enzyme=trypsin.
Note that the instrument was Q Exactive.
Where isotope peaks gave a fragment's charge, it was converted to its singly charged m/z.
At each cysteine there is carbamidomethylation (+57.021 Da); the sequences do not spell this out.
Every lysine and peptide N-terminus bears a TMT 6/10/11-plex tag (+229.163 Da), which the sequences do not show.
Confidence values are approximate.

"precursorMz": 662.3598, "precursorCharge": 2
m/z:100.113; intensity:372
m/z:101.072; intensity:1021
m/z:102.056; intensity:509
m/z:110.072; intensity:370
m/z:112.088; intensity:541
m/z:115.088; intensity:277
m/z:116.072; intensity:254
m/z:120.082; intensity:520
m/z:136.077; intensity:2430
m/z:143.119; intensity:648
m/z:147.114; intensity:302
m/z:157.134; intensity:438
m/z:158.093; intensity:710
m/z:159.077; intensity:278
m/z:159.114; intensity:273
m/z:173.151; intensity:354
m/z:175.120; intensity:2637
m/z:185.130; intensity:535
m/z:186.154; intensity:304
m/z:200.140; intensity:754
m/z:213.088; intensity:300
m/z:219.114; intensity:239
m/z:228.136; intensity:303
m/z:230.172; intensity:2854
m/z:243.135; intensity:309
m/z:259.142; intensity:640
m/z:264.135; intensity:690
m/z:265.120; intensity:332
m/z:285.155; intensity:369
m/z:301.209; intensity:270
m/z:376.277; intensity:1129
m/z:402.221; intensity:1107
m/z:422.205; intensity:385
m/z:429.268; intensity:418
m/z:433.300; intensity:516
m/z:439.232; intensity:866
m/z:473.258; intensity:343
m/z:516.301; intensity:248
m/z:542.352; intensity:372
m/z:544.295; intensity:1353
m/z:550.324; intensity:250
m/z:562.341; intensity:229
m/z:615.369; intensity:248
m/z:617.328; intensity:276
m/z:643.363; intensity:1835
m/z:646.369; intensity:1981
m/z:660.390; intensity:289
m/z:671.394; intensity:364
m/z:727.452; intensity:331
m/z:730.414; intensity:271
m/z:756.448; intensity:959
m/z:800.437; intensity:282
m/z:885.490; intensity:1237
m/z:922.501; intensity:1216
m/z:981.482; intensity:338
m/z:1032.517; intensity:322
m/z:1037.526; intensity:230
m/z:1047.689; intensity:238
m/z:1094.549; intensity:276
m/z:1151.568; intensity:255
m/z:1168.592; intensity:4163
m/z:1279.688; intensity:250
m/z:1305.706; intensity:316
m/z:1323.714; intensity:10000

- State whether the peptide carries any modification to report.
  None to report.

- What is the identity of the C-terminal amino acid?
  R, that is, arginine.

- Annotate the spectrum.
  175.120 -> y_1, 439.232 -> y_3, 922.501 -> y_8, 1037.526 -> y_9, 402.221 -> b_2, 473.258 -> b_3, 544.295 -> b_4, 643.363 -> b_5, 756.448 -> b_6, 885.490 -> b_7, 158.093 -> y_1-NH3, 259.142 -> y_2-NH3, 422.205 -> y_3-NH3, 516.301 -> a_4, 615.369 -> a_5, 1323.714 -> prec, 102.056 -> imm(E), 112.088 -> imm(R-NH3), 136.077 -> imm(Y), 230.172 -> whole tag

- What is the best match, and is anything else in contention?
  GDAAVLEYTR
Estimated confidence: 0.99

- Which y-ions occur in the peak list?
  y1, y3, y8 and y9.

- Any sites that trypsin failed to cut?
  No site was missed.

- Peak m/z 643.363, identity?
  The signal at m/z 643.363 is annotated b_5: the first 5 residues (GDAAV), charge 1+.

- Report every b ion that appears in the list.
  b2, b3, b4, b5, b6 and b7.